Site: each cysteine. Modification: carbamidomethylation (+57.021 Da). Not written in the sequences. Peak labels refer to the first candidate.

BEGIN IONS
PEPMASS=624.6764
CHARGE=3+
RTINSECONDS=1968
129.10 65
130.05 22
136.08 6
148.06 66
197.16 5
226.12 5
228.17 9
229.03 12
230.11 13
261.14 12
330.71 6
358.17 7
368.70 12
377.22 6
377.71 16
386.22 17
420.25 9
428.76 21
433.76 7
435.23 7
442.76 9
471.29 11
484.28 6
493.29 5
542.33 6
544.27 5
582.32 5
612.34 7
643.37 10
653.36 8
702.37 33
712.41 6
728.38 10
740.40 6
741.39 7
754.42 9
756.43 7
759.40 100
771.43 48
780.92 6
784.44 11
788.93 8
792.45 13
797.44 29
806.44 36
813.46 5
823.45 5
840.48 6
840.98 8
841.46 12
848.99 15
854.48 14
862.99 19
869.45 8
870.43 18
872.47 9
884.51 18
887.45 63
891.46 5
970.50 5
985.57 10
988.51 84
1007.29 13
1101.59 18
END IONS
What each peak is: 148.06 [y1], 261.14 [y2], 702.37 [y6], 759.40 [y7], 887.45 [y8], 988.51 [y9], 1101.59 [y10], 872.47 [y16 2+], 228.17 [b2], 471.29 [b4], 542.33 [b5], 643.37 [b6], 771.43 [b7], 386.22 [b7 2+], 884.51 [b8], 442.76 [b8 2+], 985.57 [b9], 493.29 [b9 2+], 712.41 [b13 2+], 806.44 [b15 2+], 862.99 [b16 2+], 130.05 [y1-H2O], 741.39 [y7-H2O], 869.45 [y8-H2O], 870.43 [y8-NH3], 435.23 [y8-H2O 2+], 970.50 [y9-H2O], 754.42 [b7-NH3], 377.22 [b7-H2O 2+], 377.71 [b7-NH3 2+], 433.76 [b8-H2O 2+], 484.28 [b9-H2O 2+], 797.44 [b15-H2O 2+], 854.48 [b16-NH3 2+], 230.11 [internal TQ]
Proposed peptides:
  KVKDATQITQGPRSTIE: 99%
Formula: C79H138N24O28
Precursor mass error: -2.1 ppm
Share of listed intensity explained: 71%
Cleavages seen: 13 of 16
Organism: Homo sapiens
Measured neutral mass: 1871.007 Da

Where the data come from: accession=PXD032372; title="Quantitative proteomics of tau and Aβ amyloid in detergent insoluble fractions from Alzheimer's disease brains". The sample was obtained from Homo sapiens. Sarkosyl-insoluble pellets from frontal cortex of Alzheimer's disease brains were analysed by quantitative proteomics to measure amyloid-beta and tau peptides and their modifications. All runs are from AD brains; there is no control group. Experimental condition: material: frontal cortex; clinical group: Alzheimer's disease. Peptides were produced with Lys-N as the protease. Spectra from Orbitrap Eclipse, fragmentation method HCD.